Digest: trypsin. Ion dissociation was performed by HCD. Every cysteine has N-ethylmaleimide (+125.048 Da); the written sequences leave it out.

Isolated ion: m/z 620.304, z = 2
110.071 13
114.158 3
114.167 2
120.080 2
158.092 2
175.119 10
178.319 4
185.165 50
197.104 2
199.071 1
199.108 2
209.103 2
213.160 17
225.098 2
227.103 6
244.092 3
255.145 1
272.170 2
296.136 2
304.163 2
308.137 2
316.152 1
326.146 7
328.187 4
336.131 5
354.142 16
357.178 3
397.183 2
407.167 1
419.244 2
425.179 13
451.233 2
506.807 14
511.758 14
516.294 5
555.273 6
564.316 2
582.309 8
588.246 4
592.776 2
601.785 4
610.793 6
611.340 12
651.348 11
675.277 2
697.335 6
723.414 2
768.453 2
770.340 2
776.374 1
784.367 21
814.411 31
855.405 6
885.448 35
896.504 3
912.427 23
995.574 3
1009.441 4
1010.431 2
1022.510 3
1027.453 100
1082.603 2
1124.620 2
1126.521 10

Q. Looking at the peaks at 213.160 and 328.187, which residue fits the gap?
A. The gap equals 115.027 and corresponds to aspartate (D), which has a residue mass of 115.027.

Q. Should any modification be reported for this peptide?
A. The answer is no.

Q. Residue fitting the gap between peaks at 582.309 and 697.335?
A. The interval measures 115.026 and matches aspartate (D), residue mass 115.027.

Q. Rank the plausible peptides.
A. LVDGASDYLMR (confidence 99%)

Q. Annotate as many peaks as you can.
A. 1027.453 y9; 185.165 a2; 912.427 y8; 784.367 y6; 213.160 b2; 175.119 y1; 1126.521 y10; 582.309 y4; 855.405 y7; 697.335 y5; 1009.441 y9-H2O; 328.187 b3; 244.092 internal DGA; 419.244 y3; 1010.431 y9-NH3; 158.092 y1-NH3

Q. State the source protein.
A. L-lactate dehydrogenase (cytochrome) (Rt10032_c01g0407, A0A511K7S7, Rhodotorula toruloides), residues 477 to 487; the same sequence is also encoded elsewhere (other genes: 3).